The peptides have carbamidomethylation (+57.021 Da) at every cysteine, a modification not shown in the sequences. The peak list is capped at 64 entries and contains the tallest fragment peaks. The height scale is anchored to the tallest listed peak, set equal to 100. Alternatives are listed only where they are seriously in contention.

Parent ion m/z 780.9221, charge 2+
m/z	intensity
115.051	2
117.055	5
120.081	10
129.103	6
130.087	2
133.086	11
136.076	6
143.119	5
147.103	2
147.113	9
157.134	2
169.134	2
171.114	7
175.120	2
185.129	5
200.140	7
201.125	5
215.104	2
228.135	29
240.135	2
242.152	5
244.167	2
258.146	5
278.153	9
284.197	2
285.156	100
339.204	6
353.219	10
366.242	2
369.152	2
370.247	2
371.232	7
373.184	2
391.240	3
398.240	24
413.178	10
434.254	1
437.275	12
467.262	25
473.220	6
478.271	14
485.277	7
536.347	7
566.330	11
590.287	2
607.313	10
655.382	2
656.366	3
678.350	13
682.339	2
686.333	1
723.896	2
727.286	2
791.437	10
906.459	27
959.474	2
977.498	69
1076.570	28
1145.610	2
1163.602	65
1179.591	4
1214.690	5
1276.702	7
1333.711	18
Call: [Carbamyl]-AIGLSVADLAESIMK
Chance of being right: 99%
Modifications: carbamylation on the N-terminus | Bond coverage: 14 of 14 | Observed mass: 1559.830 Da | Order not shown by the fragments: none
Matched peaks:
147.113  y1
278.153  y2
391.240  y3
478.271  y4
607.313  y5
678.350  y6
791.437  y7
906.459  y8
977.498  y9
1076.570  y10
1163.602  y11
1276.702  y12
1333.711  y13
723.896  y14(2+)
115.051  b1
228.135  b2
285.156  b3
398.240  b4
485.277  b5
655.382  b7
129.103  y1-H2O
130.087  y1-NH3
590.287  y5-NH3
467.262  b5-H2O
566.330  b6-H2O
200.140  a2
370.247  a4
143.119  int(IG-CO)
157.134  int(LA-CO)
171.114  int(IG)
185.129  int(LA)
201.125  int(LS)
240.135  int(GLS-H2O)
258.146  int(GLS)
284.197  int(IGL)
371.232  int(IGLS)

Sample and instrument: Sample origin: Homo sapiens. Sample details: material: glioblastoma cell line cells. How were the ions fragmented? By HCD.